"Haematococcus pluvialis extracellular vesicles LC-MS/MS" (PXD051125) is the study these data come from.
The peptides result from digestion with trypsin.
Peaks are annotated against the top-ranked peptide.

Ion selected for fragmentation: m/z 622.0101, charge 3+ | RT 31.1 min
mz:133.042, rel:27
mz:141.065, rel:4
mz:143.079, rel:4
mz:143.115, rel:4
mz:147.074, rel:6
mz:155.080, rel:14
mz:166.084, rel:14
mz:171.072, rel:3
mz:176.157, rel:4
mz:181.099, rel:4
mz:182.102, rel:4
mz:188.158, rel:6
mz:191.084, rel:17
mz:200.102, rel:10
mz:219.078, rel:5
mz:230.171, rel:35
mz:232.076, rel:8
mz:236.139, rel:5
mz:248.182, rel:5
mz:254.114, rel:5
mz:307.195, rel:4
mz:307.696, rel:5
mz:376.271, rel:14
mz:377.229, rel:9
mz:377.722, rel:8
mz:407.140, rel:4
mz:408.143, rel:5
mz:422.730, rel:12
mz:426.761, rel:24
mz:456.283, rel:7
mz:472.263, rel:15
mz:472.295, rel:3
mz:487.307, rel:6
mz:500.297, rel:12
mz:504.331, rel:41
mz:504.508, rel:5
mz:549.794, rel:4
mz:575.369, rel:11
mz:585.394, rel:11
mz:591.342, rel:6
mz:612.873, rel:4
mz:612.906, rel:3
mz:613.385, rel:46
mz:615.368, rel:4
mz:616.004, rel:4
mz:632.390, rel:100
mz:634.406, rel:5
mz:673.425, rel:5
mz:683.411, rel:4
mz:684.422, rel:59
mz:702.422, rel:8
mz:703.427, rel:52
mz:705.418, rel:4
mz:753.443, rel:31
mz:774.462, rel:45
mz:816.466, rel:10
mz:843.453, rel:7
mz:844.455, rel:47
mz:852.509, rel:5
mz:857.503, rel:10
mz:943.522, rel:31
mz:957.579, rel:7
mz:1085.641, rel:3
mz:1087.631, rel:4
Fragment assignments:
376.271: y(1)
504.331: y(2)
575.369: y(3)
632.390: y(4)
703.427: y(5)
774.462: y(6)
500.297: b(3)
613.385: b(4)
684.422: b(5)
844.455: b(6)
943.522: b(7)
487.307: y(2)-NH3
615.368: y(4)-NH3
857.503: y(7)-CH4SO
616.004: precursor-H2O³⁺
191.084: internal M[Oxidation]A-CO
200.102: internal AQ
219.078: internal M[Oxidation]A
232.076: internal AC[Carbamidomethyl]
407.140: internal C[Carbamidomethyl]VM[Oxidation]
133.042: imm C(cam)
230.171: intact tag
Call: [TMT6plex]-VNGLAC[Carbamidomethyl]VM[Oxidation]AAGAQK[TMT6plex] (prob. 0.99)
Modifications: a TMT 6/10/11-plex tag on the N-terminus, carbamidomethylation on C6, oxidation on M8 and a TMT 6/10/11-plex tag on K14; Elemental formula: C73[13C]8H140N20[15N]2O23S2; Theoretical neutral mass: 1863.0112 Da; Backbone bonds with an ion: 11 of 13; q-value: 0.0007; Source protein: Glycine cleavage system P protein (HaLaN_19297, A0A699ZT26); Residues: 419-432; Neutral mass: 1863.008 Da